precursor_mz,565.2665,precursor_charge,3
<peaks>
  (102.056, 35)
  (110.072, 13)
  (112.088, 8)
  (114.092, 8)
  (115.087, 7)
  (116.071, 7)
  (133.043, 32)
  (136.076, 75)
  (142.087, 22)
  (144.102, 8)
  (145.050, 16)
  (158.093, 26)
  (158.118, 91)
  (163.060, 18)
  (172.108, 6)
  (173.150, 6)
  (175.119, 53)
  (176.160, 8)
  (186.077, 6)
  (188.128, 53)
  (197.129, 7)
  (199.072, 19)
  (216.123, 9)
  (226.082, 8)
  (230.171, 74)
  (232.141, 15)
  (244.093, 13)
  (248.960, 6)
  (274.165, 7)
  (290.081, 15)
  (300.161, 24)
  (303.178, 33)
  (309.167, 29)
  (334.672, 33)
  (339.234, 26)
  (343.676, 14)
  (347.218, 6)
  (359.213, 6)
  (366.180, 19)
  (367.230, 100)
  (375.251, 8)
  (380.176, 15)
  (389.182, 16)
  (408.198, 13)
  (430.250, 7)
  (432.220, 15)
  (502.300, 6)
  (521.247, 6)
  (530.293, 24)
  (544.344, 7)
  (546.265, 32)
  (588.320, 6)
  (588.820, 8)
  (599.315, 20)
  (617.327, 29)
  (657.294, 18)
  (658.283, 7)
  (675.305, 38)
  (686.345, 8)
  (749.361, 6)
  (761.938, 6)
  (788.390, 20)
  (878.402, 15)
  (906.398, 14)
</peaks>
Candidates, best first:
1. [TMT6plex]-HYSC[Carbamidomethyl]EIENEAGR (99%)
Mods: a TMT 6/10/11-plex tag on the N-terminus and carbamidomethylation on C4
Elemental formula: C67[13C]4H109N20[15N]O25S
Error: +2.8 ppm
Share of listed intensity explained: 65%
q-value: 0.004
Organism: Mus musculus
Peptide ends: one end was not made by the enzyme
Order not shown by the fragments: none
Fragment matches:
<peaks>
  (102.056, 35) [immonium E]
  (110.072, 13) [immonium H]
  (112.088, 8) [immonium R-NH3]
  (114.092, 8) [unknown]
  (115.087, 7) [unknown]
  (116.071, 7) [unknown]
  (133.043, 32) [immonium C(cam)]
  (136.076, 75) [immonium Y]
  (142.087, 22) [unknown]
  (144.102, 8) [unknown]
  (145.050, 16) [unknown]
  (158.093, 26) [y1-NH3]
  (158.118, 91) [unknown]
  (163.060, 18) [unknown]
  (172.108, 6) [unknown]
  (173.150, 6) [unknown]
  (175.119, 53) [y1]
  (176.160, 8) [unknown]
  (186.077, 6) [unknown]
  (188.128, 53) [unknown]
  (197.129, 7) [unknown]
  (199.072, 19) [unknown]
  (216.123, 9) [unknown]
  (226.082, 8) [EN-H2O internal]
  (230.171, 74) [cleaved tag]
  (232.141, 15) [y2]
  (244.093, 13) [EN internal]
  (248.960, 6) [unknown]
  (274.165, 7) [unknown]
  (290.081, 15) [C[Carbamidomethyl]E internal]
  (300.161, 24) [b3-H2O++]
  (303.178, 33) [y3]
  (309.167, 29) [b3++]
  (334.672, 33) [unknown]
  (339.234, 26) [a1]
  (343.676, 14) [unknown]
  (347.218, 6) [unknown]
  (359.213, 6) [unknown]
  (366.180, 19) [unknown]
  (367.230, 100) [b1]
  (375.251, 8) [unknown]
  (380.176, 15) [b4-H2O++]
  (389.182, 16) [b4++]
  (408.198, 13) [unknown]
  (430.250, 7) [unknown]
  (432.220, 15) [y4]
  (502.300, 6) [a2]
  (521.247, 6) [unknown]
  (530.293, 24) [b2]
  (544.344, 7) [unknown]
  (546.265, 32) [y5]
  (588.320, 6) [unknown]
  (588.820, 8) [unknown]
  (599.315, 20) [b3-H2O]
  (617.327, 29) [b3]
  (657.294, 18) [y6-H2O]
  (658.283, 7) [y6-NH3]
  (675.305, 38) [y6]
  (686.345, 8) [unknown]
  (749.361, 6) [unknown]
  (761.938, 6) [unknown]
  (788.390, 20) [y7]
  (878.402, 15) [a5]
  (906.398, 14) [b5]
</peaks>

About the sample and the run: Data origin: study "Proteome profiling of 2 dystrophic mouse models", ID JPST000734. Sample origin: Mus musculus. Sample conditions: strain: C57BL/6 background; material: tibialis anterior muscle; health: mixed: healthy and Duchenne muscular dystrophy models; time: 80 weeks of age; multiplexed genotypes: wild type, mdx, mdx52 (3 mice each); fraction: IEF fraction 72. Peptides were generated by digestion with trypsin. Mass spectrometer Q Exactive, fragmentation HCD.